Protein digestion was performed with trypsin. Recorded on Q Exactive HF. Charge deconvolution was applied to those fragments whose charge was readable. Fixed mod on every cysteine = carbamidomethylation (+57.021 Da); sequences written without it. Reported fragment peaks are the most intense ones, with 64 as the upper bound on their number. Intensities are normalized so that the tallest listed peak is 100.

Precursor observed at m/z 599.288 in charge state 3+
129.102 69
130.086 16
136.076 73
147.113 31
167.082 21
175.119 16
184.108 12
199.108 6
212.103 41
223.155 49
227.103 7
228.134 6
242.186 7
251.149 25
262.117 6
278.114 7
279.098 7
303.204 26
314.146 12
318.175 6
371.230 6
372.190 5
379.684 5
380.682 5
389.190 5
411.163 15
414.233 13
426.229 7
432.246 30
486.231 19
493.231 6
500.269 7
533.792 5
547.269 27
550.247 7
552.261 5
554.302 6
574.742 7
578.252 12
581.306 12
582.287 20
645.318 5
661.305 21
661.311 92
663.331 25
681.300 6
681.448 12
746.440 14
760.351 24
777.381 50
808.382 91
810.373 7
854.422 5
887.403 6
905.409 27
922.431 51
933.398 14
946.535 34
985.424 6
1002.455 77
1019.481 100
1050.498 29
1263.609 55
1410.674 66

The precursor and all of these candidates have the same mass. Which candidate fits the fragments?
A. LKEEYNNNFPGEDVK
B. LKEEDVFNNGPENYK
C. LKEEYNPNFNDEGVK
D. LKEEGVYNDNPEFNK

Pick C, LKEEYNPNFNDEGVK. Matched b and y ions by option: 9 for A, 4 for B, 14 for C and 4 for D.

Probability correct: 99%
Peaks accounted for: 147.113 = y1, 303.204 = y3, 432.246 = y4, 547.269 = y5, 661.311 = y6, 808.382 = y7, 922.431 = y8, 1019.481 = y9, 242.186 = b2, 371.230 = b3, 500.269 = b4, 663.331 = b5, 777.381 = b6, 389.190 = b6^2, 129.102 = y1-H2O, 130.086 = y1-NH3, 414.233 = y4-H2O, 905.409 = y8-NH3, 1002.455 = y9-NH3, 645.318 = b5-H2O, 760.351 = b6-NH3, 380.682 = b6-NH3^2, 486.231 = b8-NH3^2, 184.108 = internal-NP-CO, 212.103 = internal-NP, 262.117 = internal-NF, 278.114 = internal-YN, 550.247 = internal-KEEY, 136.076 = imm(Y)